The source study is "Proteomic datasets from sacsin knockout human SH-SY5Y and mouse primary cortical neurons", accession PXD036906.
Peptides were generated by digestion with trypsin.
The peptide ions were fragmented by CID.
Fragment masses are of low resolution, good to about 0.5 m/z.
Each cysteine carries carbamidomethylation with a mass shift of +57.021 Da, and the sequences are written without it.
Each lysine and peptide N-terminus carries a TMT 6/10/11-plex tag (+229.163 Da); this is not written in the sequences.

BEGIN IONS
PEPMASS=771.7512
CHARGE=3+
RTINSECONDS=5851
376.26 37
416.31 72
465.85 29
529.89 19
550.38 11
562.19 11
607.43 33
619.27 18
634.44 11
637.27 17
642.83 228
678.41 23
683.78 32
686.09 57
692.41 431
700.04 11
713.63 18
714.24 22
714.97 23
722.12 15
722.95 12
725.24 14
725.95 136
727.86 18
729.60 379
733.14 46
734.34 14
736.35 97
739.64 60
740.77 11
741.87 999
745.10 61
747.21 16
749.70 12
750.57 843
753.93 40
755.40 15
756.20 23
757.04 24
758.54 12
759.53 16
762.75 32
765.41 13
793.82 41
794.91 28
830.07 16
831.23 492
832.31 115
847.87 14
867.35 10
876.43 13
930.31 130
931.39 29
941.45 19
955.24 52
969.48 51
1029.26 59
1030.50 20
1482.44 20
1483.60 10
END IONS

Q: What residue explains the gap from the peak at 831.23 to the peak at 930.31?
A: Subtraction gives 99.08, which matches the residue mass of valine (V) (99.07).

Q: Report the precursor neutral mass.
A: (m/z − 1.00728) × 3 = 2312.232 Da.

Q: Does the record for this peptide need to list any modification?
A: No modification to report.

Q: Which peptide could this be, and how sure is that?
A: HNLFATADNAVVPDGWK [confident, 99%]

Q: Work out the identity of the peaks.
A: b(12)^2+ = 741.87; y(5) = 831.23; b(11)^2+ = 692.41; b(10)^2+ = 642.83; y(6) = 930.31; y(5) M+1 = 832.31; y(5)^2+ = 416.31; y(7) = 1029.26; b(16)^2+ = 969.48; y(1) = 376.26; y(6)^2+ = 465.85; y(6) M+1 = 931.39